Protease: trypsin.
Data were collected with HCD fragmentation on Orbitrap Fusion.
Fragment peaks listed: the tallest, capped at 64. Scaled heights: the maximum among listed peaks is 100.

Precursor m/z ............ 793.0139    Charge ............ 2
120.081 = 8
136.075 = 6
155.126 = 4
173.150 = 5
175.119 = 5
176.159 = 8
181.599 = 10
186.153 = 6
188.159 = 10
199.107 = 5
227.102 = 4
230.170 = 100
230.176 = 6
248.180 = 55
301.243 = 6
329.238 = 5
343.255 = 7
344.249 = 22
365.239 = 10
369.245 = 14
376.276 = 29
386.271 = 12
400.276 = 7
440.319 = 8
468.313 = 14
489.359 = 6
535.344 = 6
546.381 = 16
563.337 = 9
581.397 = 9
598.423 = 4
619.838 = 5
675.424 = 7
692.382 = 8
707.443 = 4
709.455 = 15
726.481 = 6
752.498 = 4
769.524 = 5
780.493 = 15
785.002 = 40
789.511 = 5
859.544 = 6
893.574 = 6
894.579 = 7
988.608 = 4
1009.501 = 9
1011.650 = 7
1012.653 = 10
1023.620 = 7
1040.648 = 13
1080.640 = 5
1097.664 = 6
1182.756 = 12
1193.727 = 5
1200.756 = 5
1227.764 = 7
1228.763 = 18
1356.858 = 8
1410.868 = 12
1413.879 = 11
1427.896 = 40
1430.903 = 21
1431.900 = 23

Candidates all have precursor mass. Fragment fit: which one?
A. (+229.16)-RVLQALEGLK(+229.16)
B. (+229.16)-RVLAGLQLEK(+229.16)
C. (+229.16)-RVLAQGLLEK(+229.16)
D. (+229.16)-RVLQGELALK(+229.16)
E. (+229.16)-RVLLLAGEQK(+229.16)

Result: A, (+229.16)-RVLQALEGLK(+229.16). Count the b and y ions that match: 8 for A, 5 for B, 3 for C, 6 for D and 3 for E.

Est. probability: 99%
Peak annotations:
mz,ion
230.170,cleaved tag
376.276,y1
386.271,b1
468.313,b2-NH3
489.359,y2
546.381,y3
581.397,b3-NH3
598.423,b3
675.424,y4
709.455,b4-NH3
726.481,b4
780.493,b5-NH3
859.544,y6
893.574,b6-NH3
894.579,b6-NH3 iso1